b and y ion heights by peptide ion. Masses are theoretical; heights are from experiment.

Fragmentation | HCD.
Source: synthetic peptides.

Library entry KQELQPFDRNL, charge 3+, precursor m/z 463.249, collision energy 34
132.102 : 70 <y1>, 246.145 : 20 <y2>, 250.147 : 20 <b4++>, 257.161 : 170 <b2>, 314.177 : 40 <b5++>, 381.201 : 599 <y6++>, 386.203 : 500 <b3>, 402.246 : 290 <y3>,
499.287 : 529 <b4>, 517.273 : 559 <y4>, 627.346 : 140 <b5>, 664.341 : 480 <y5>, 761.394 : 999 <y6>

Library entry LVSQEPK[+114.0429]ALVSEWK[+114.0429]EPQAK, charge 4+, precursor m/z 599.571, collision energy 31
147.113 : 220 <y1>, 213.160 : 659 <b2>, 218.150 : 160 <y2>, 300.192 : 60 <b3>, 346.208 : 50 <y3>, 407.725 : 120 <y6++>, 428.250 : 50 <b4>, 443.261 : 999 <y4>,
500.764 : 440 <y7++>, 557.293 : 180 <b5>, 565.285 : 60 <y8++>, 572.304 : 589 <y5>, 581.313 : 50 <y13+++>, 608.801 : 210 <y9++>, 613.664 : 150 <y14+++>, 654.346 : 50 <b6>,
658.336 : 170 <y10++>, 699.364 : 60 <y16+++>, 714.878 : 110 <y11++>, 728.375 : 170 <y17+++>, 750.396 : 130 <y12++>, 761.397 : 40 <y18+++>, 814.442 : 549 <y6>, 871.465 : 90 <y13++>,
919.992 : 859 <y14++>, 967.521 : 120 <b8>, 984.513 : 110 <y15++>, 1000.521 : 260 <y7>, 1080.605 : 50 <b9>, 1129.564 : 100 <y8>, 1216.596 : 260 <y9>, 1315.664 : 60 <y10>

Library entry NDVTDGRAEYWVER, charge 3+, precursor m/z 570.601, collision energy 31
175.119 : 90 <y1>, 230.077 : 330 <b2>, 304.162 : 20 <y2>, 329.146 : 120 <b3>, 403.230 : 50 <y3>, 430.193 : 20 <b4>, 583.291 : 579 <y9++>, 589.309 : 70 <y4>,
640.805 : 250 <y10++>, 691.328 : 999 <y11++>, 740.863 : 609 <y12++>, 752.373 : 50 <y5>, 798.376 : 180 <y13++>, 881.415 : 20 <y6>, 952.452 : 30 <y7>

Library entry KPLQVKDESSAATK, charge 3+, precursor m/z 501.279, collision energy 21
147.113 : 60 <y1>, 226.155 : 40 <b2>, 248.160 : 30 <y2>, 339.239 : 10 <b3>, 347.734 : 30 <b6++>, 404.688 : 50 <y8++>, 405.248 : 80 <b7++>, 467.298 : 30 <b4>,
468.735 : 40 <y9++>, 469.769 : 60 <b8++>, 477.267 : 40 <y5>, 513.285 : 30 <b9++>, 518.269 : 10 <y10++>, 556.801 : 10 <b10++>, 564.299 : 90 <y6>, 566.366 : 110 <b5>,
582.299 : 30 <y11++>, 592.320 : 20 <b11++>, 627.838 : 50 <b12++>, 638.841 : 110 <y12++>, 678.362 : 110 <b13++>, 687.367 : 999 <y13++>, 693.341 : 50 <y7>, 694.461 : 30 <b6>,
808.368 : 100 <y8>

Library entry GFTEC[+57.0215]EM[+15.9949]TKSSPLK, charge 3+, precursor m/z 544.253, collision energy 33
147.113 : 639 <y1>, 205.097 : 400 <b2>, 260.197 : 100 <y2>, 306.145 : 130 <b3>, 357.250 : 360 <y3>, 380.732 : 20 <y7++>, 444.282 : 130 <y4>, 454.250 : 90 <y8++>,
518.771 : 120 <y9++>, 531.314 : 330 <y5>, 598.786 : 999 <y10++>, 659.409 : 130 <y6>, 663.307 : 440 <y11++>, 713.831 : 929 <y12++>, 760.456 : 210 <y7>, 907.492 : 150 <y8>,
1036.534 : 120 <y9>, 1196.565 : 110 <y10>

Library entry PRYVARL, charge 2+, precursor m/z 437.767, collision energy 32
132.102 : 909 <y1>, 254.161 : 370 <b2>, 359.240 : 150 <y3>, 372.219 : 430 <b6++>, 389.240 : 270 <y6++>, 417.224 : 90 <b3>, 458.309 : 150 <y4>, 516.293 : 320 <b4>,
587.330 : 470 <b5>, 621.372 : 999 <y5>, 743.431 : 220 <b6>

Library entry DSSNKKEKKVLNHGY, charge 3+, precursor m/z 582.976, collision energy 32
182.081 : 238 <y1>, 203.066 : 238 <b2>, 239.103 : 595 <y2>, 376.162 : 357 <y3>, 415.730 : 190 <y7++>, 459.238 : 404 <b8++>, 479.777 : 452 <y8++>, 490.204 : 214 <y4>,
523.285 : 999 <b9++>, 544.298 : 71 <y9++>, 572.820 : 428 <b10++>, 603.289 : 380 <y5>, 608.346 : 214 <y10++>, 629.362 : 190 <b11++>, 660.331 : 95 <b6>, 672.393 : 119 <y11++>,
686.383 : 214 <b12++>, 702.357 : 666 <y6>, 729.415 : 166 <y12++>, 754.913 : 523 <b13++>, 772.931 : 523 <y13++>, 783.423 : 95 <b14++>, 789.374 : 309 <b7>, 816.447 : 48 <y14++>,
830.452 : 309 <y7>, 917.469 : 119 <b8>

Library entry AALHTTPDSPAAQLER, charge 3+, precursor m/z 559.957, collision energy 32
143.081 : 40 <b2>, 175.119 : 180 <y1>, 273.156 : 20 <y4++>, 304.162 : 120 <y2>, 308.674 : 30 <y5++>, 392.719 : 929 <y7++>, 393.224 : 430 <b4>, 404.203 : 30 <b8++>,
417.246 : 280 <y3>, 436.235 : 70 <y8++>, 447.719 : 90 <b9++>, 494.272 : 140 <b5>, 496.246 : 120 <b10++>, 531.764 : 50 <b11++>, 542.275 : 20 <y10++>, 545.304 : 440 <y4>,
595.320 : 370 <b6>, 616.341 : 999 <y5>, 687.378 : 779 <y6>, 784.431 : 539 <y7>, 807.400 : 180 <b8>, 871.463 : 80 <y8>, 894.432 : 330 <b9>, 986.490 : 30 <y9>,
1062.521 : 40 <b11>, 1083.543 : 10 <y10>, 1133.559 : 20 <b12>

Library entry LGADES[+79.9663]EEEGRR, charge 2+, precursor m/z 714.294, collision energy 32
171.113 : 350 <b2>, 175.119 : 999 <y1>, 242.150 : 150 <b3>, 357.177 : 360 <b4>, 388.188 : 160 <y6++>, 388.242 : 500 <y3>, 471.687 : 120 <y7++>, 486.219 : 130 <b5>,
517.284 : 320 <y4>, 536.209 : 450 <y8++>, 629.241 : 140 <y10++>, 646.327 : 320 <y5>, 657.752 : 460 <y11++>, 775.369 : 260 <y6>, 942.368 : 300 <y7>, 1071.410 : 310 <y8>

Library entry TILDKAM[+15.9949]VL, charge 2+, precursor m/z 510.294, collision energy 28
132.102 : 60 <y1>, 215.139 : 420 <b2>, 231.170 : 40 <y2>, 328.223 : 20 <b3>, 378.206 : 20 <y3>, 395.212 : 30 <b7++>, 403.228 : 10 <y7++>, 444.747 : 10 <b8++>,
449.243 : 20 <y4>, 577.338 : 50 <y5>, 642.382 : 10 <b6>, 692.365 : 180 <y6>, 789.417 : 100 <b7>, 805.449 : 999 <y7>, 888.486 : 50 <b8>, 918.533 : 10 <y8>

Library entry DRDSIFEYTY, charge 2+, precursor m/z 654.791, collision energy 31
182.081 : 539 <y1>, 272.135 : 20 <b2>, 283.129 : 629 <y2>, 367.677 : 20 <b6++>, 387.162 : 20 <b3>, 432.198 : 50 <b7++>, 446.192 : 40 <y3>, 474.194 : 30 <b4>,
513.730 : 10 <b8++>, 564.254 : 120 <b9++>, 587.278 : 240 <b5>, 734.347 : 290 <b6>, 835.387 : 100 <y6>, 863.389 : 999 <b7>, 1026.453 : 430 <b8>, 1127.500 : 130 <b9>

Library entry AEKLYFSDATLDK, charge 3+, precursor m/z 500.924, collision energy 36
147.113 : 470 <y1>, 201.087 : 220 <b2>, 262.140 : 999 <y2>, 329.182 : 140 <b3>, 375.224 : 609 <y3>, 442.266 : 430 <b4>, 476.271 : 669 <y4>, 547.309 : 739 <y5>,
605.329 : 500 <b5>, 662.336 : 599 <y6>, 749.368 : 839 <y7>, 752.398 : 130 <b6>, 896.436 : 180 <y8>, 954.457 : 30 <b8>, 1059.499 : 140 <y9>, 1172.583 : 40 <y10>